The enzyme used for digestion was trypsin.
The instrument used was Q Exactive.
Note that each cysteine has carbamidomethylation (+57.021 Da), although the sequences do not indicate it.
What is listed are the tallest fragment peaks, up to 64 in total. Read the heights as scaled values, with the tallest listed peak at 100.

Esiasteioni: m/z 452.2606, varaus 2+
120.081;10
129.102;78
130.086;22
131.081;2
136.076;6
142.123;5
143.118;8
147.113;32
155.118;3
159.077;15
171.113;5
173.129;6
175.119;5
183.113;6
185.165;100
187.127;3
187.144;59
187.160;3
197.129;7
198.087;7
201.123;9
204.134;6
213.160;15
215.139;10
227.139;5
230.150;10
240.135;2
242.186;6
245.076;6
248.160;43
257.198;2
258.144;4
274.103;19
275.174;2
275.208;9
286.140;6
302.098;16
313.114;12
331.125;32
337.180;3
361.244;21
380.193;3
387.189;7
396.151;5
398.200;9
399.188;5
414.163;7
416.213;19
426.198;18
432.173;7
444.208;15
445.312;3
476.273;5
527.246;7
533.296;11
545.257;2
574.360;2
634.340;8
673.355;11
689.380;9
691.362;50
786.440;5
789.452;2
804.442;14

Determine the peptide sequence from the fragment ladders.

Neutral precursor mass: 902.507 Da, from m/z 452.2606 at charge 2+.

y fragments, read from the C-terminus, starting with one water and one proton (19.018):
y1 147.113: +128.095 = K
y2 248.160: +101.047 = T
y3 361.244: +113.084 = L/I
y4 476.273: +115.029 = D
y5 533.296: +57.023 = G
y6 634.340: +101.044 = T
y7 691.362: +57.022 = G
y8 804.442: +113.080 = L/I
Subtracting the last y ion from MH+: 99.07 = V

The peptide comes out as VLGTGDITK, calculated mass 902.507 Da. The mass differences alone cannot distinguish L from I.

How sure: 99%
Peak annotations: y1 147.113, y2 248.160, y3 361.244, y4 476.273, y5 533.296, y6 634.340, y7 691.362, y8 804.442, b2 213.160, y1-H2O 129.102, y1-NH3 130.086, y2-H2O 230.150, y5-H2O++ 258.144, y7-H2O 673.355, y7-H2O++ 337.180, y8-H2O 786.440, a2 185.165, a3 242.186, GT-CO internal 131.081, LG-CO internal 143.118, GT internal 159.077, LG internal 171.113, IT-CO internal 187.144, IT-H2O internal 197.129, IT internal 215.139, TGD internal 274.103, GDI internal 286.140, GTGD internal 331.125, TGDI internal 387.189